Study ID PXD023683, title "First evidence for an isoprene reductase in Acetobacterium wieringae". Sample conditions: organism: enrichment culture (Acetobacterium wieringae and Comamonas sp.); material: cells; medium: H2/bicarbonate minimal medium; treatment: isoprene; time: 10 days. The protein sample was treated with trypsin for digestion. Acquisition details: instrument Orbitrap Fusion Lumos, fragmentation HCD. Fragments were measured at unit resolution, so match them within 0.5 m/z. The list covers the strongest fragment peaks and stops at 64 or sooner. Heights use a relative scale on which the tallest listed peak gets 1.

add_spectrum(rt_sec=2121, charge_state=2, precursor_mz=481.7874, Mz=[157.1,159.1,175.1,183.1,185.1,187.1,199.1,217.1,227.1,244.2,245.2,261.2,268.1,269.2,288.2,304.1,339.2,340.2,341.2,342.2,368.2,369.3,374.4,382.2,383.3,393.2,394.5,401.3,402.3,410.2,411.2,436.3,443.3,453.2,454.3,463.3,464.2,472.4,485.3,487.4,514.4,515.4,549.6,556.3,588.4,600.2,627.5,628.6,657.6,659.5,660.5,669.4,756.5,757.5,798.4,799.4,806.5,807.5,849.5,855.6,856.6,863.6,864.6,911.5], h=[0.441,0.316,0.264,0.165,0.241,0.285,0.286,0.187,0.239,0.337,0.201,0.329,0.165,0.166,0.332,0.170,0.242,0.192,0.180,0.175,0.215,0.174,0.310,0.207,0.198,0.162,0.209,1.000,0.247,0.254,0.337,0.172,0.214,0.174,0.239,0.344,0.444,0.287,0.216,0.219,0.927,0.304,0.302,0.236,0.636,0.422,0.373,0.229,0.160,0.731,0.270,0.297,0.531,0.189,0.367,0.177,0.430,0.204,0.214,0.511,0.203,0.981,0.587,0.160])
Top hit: VGFATLLNK
Match probability: 99%
Alternative assignments: -
Mods: none | Cleavages seen: 7 of 8 | Residues the ladder does not order: N8-K9
Peak labels: 157.1 b2 | 244.2 y4^2 or y2-NH3 | 261.2 y2 | 304.1 b3 | 374.4 y3 | 487.4 y4 | 588.4 y5 | 659.5 y6 | 660.5 y6 iso1 | 806.5 y7 | 807.5 y7 iso1 | 863.6 y8 | 864.6 y8 iso1